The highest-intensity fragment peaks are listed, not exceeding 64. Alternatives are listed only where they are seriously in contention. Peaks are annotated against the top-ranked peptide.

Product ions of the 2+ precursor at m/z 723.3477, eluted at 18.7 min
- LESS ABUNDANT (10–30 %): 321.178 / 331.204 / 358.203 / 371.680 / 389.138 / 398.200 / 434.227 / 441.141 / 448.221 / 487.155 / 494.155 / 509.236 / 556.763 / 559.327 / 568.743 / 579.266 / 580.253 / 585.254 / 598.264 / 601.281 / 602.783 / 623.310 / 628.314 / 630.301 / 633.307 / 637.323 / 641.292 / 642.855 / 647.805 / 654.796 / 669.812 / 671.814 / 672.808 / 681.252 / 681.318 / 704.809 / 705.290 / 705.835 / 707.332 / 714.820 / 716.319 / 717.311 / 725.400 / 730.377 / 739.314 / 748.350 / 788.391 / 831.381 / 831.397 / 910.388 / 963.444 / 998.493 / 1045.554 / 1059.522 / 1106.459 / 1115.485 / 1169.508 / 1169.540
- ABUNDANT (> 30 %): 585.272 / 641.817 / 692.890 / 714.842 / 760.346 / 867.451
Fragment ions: {"331.20": "y3", "434.23": "y8 2+", "448.22": "b4", "556.76": "y10 2+", "559.33": "y5", "579.27": "b5", "585.27": "y11 2+", "633.31": "y12-NH3 2+", "641.82": "y12 2+", "714.84": "p-NH3 2+", "716.32": "b6", "730.38": "y7", "867.45": "y8", "998.49": "y9", "1115.49": "b10", "1169.54": "y11"}
Peptide: YIGNMHGNEVVGR (secure)
Chemical formula: C61H96N20O19S
Mass error: -5.0 ppm
Intensity explained: 34%
Bond coverage: 8 of 12
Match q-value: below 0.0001
Protein: Carboxypeptidase D (CPD, O75976)
Location: 559-571
Protein's organism: Homo sapiens
Residues whose order the peaks leave open: G7-N8, E9-V10, V11-R13

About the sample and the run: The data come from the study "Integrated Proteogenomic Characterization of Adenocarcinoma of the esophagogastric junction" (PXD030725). Species: Homo sapiens. The sample: material: esophagogastric junction tissue. The digesting enzyme was trypsin. Spectra were acquired on autoflex.